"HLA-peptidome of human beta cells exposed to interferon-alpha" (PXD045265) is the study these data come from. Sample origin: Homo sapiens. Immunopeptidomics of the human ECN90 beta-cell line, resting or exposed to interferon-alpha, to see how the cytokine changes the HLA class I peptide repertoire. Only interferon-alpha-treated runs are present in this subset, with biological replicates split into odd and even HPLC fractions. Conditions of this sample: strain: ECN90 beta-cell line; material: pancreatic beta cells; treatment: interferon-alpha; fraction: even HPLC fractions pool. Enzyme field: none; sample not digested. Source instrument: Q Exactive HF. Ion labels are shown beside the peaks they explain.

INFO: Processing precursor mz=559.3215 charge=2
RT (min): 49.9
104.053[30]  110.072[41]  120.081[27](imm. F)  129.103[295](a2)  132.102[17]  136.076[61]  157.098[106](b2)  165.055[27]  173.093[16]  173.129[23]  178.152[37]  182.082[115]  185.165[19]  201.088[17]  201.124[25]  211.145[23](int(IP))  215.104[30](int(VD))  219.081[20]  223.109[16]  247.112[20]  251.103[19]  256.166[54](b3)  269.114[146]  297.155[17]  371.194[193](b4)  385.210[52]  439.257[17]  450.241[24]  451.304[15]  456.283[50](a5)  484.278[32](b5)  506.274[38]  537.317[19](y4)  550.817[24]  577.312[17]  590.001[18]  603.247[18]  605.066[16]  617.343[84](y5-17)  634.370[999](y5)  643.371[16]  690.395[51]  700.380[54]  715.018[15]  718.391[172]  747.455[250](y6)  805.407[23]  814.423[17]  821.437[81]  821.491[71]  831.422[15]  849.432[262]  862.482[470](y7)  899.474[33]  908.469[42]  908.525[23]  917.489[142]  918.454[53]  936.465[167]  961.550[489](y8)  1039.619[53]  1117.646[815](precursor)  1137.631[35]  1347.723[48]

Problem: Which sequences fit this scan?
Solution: {"GVVDIPFRSK": "secure"}

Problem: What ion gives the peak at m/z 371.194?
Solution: The peak at m/z 371.194 belongs to b4, i.e. the first 4 residues (GVVD), charge 1+.

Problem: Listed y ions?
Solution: y4, y5, y6, y7 and y8.